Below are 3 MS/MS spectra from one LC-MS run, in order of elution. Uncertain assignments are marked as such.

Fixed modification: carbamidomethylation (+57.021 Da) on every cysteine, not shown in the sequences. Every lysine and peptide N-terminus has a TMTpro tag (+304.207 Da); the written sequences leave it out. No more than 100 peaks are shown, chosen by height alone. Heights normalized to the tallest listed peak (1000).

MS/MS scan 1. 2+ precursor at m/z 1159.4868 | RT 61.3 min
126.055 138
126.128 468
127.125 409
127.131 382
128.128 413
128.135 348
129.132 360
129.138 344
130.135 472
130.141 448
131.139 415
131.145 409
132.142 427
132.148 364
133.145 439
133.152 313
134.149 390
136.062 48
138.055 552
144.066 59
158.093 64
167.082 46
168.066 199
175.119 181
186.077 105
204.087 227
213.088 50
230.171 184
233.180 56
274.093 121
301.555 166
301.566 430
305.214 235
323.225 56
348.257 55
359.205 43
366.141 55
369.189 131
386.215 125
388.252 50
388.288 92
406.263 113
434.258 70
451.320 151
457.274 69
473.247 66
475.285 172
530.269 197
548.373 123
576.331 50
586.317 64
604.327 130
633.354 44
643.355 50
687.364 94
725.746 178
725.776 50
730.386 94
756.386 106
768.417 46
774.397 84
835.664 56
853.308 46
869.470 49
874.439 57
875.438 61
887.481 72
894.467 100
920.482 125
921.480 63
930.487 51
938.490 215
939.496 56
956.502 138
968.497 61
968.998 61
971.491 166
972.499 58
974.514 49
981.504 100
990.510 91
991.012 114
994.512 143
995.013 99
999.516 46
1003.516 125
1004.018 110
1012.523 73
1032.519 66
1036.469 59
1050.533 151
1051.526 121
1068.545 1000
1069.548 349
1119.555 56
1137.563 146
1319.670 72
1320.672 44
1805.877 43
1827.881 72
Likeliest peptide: TS[Phospho]ET[Phospho]SIS[Phospho]PPGSSIGSPNR (55%); alternatively TS[Phospho]ETS[Phospho]IS[Phospho]PPGSSIGSPNR (35%)
Taxon: Mus musculus
Fragment matches (first sequence):
175.119 → y1 +R
386.215 → y3 +PN
473.247 → y4 +S
530.269 → y5 +G
643.355 → y6 +I
730.386 → y7 +S
874.439 → y9 +GS
971.491 → y10 +P
1068.545 → y11 +P
406.263 → b1 +T
158.093 → y1-NH3
369.189 → y3-NH3
1050.533 → y11-H2O
1137.563 → y12-H3PO4
475.285 → b2-H3PO4
604.327 → b3-H3PO4
305.214 → cleaved tag
126.128 → reporter
127.125 → reporter
127.131 → reporter
128.128 → reporter
128.135 → reporter
129.132 → reporter
129.138 → reporter
130.135 → reporter
130.141 → reporter
131.139 → reporter
131.145 → reporter
132.142 → reporter
132.148 → reporter
133.145 → reporter
133.152 → reporter
134.149 → reporter
875.438 → y9 isotope
972.499 → y10 isotope
1069.548 → y11 isotope

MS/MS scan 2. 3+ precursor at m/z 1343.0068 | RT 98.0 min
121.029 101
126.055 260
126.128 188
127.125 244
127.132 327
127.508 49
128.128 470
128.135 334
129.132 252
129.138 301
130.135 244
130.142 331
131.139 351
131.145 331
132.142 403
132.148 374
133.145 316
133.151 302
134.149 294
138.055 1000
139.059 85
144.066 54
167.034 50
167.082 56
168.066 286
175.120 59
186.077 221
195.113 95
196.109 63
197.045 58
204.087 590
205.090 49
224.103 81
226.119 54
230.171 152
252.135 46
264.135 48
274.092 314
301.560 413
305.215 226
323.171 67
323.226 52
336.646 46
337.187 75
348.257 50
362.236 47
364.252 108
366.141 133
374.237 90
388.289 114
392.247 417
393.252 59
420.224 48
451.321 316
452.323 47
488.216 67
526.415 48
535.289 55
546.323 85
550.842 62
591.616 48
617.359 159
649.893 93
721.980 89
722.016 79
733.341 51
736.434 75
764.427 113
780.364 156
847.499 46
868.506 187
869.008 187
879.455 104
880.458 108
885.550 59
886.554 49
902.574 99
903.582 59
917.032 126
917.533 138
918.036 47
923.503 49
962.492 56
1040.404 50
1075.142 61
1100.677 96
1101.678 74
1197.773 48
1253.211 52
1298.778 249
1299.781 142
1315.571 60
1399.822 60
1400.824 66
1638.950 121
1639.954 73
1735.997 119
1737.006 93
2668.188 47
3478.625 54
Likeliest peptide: SPGAFDM[Oxidation]S[Phospho]GVGGSLAESVGSPPPAATPTPTPPTRK isolated at M+1 (45%); alternatively SPGAFDM[Oxidation]SGVGGSLAESVGS[Phospho]PPPAATPTPTPPTRK isolated at M+1 (25%); alternatively SPGAFDM[Oxidation]SGVGGS[Phospho]LAESVGSPPPAATPTPTPPTRK isolated at M+1 (10%); alternatively SPGAFDM[Oxidation]SGVGGSLAES[Phospho]VGSPPPAATPTPTPPTRK isolated at M+1 (5%)
Taxon: Mus musculus
Fragment matches (first sequence):
451.321 → y1 +K
902.574 → y5
1100.677 → y7 +PT
550.842 → y7++
1298.778 → y9 +PT
649.893 → y9++
1399.822 → y10 +T
1638.950 → y13 +PAA
1735.997 → y14 +P
868.506 → y14++
917.032 → y15++ +P
392.247 → b1 +S
546.323 → b3 +PG
617.359 → b4 +A
764.427 → b5 +F
879.455 → b6 +D
885.550 → y5-NH3
962.492 → b7-CH4SO
364.252 → a1
736.434 → a5
226.119 → int. PGA
337.187 → int. PPAA
488.216 → int. PGAFD
535.289 → int. PPPAAT
305.215 → cleaved tag
126.128 → reporter
127.125 → reporter
127.132 → reporter
128.128 → reporter
128.135 → reporter
129.132 → reporter
129.138 → reporter
130.135 → reporter
130.142 → reporter
131.139 → reporter
131.145 → reporter
132.142 → reporter
132.148 → reporter
133.145 → reporter
133.151 → reporter
134.149 → reporter
393.252 → b1 isotope
452.323 → y1 isotope
869.008 → y14++ isotope
880.458 → b6 isotope
886.554 → y5-NH3 isotope
903.582 → y5 isotope
917.533 → y15++ isotope
918.036 → y15++ 2nd isotope
1101.678 → y7 isotope
1299.781 → y9 isotope
1400.824 → y10 isotope
1639.954 → y13 isotope
1737.006 → y14 isotope

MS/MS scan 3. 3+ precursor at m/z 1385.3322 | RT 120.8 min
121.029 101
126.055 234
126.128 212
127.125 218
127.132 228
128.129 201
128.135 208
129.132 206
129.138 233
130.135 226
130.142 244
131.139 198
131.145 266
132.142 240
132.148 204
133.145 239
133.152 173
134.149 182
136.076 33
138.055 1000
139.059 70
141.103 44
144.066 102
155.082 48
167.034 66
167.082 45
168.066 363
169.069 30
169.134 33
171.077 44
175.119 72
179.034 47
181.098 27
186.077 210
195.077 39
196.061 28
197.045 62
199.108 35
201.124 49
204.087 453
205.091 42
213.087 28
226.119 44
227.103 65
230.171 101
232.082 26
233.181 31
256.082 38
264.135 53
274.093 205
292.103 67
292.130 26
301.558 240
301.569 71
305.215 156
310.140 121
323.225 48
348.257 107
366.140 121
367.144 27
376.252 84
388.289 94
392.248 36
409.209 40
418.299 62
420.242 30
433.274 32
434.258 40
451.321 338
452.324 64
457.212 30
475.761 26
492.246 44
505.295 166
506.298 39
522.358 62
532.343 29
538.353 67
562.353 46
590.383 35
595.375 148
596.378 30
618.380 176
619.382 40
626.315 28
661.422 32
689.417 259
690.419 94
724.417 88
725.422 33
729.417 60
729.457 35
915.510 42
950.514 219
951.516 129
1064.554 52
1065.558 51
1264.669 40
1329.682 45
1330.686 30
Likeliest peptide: AELAPETTET[Phospho]PVET[Phospho]PETVQATDLSLNPEEGSK isolated at M+2 (30%); alternatively AELAPETTET[Phospho]PVETPETVQAT[Phospho]DLSLNPEEGSK isolated at M+2 (10%); alternatively AELAPET[Phospho]TETPVET[Phospho]PETVQATDLSLNPEEGSK isolated at M+2 (10%); alternatively AELAPETTET[Phospho]PVETPET[Phospho]VQATDLSLNPEEGSK isolated at M+2 (10%)
Fragment matches (first sequence):
451.321 → y1 +K
538.353 → y2 +S
595.375 → y3 +G
724.417 → y4 +E
950.514 → y6 +PE
475.761 → y6++
1064.554 → y7 +N
1264.669 → y9 +SL
376.252 → b1 +A
505.295 → b2 +E
618.380 → b3 +L
689.417 → b4 +A
915.510 → b6 +PE
1329.682 → b10-H3PO4
348.257 → a1
590.383 → a3
661.422 → a4
626.315 → int. PETVQA
305.215 → cleaved tag
126.128 → reporter
127.125 → reporter
127.132 → reporter
128.129 → reporter
128.135 → reporter
129.132 → reporter
129.138 → reporter
130.135 → reporter
130.142 → reporter
131.139 → reporter
131.145 → reporter
132.142 → reporter
132.148 → reporter
133.145 → reporter
133.152 → reporter
134.149 → reporter
452.324 → y1 isotope
506.298 → b2 isotope
596.378 → y3 isotope
619.382 → b3 isotope
690.419 → b4 isotope
725.422 → y4 isotope
951.516 → y6 isotope
1065.558 → y7 isotope
1330.686 → b10-H3PO4 isotope

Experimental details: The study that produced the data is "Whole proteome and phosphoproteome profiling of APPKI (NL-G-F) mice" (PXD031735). Taxonomy: Mus musculus. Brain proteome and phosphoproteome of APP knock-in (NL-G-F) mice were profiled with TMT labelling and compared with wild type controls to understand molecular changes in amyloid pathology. Sample conditions: material: brain. Peptides were produced with trypsin as the protease. Run on Q Exactive HF, fragmented with HCD.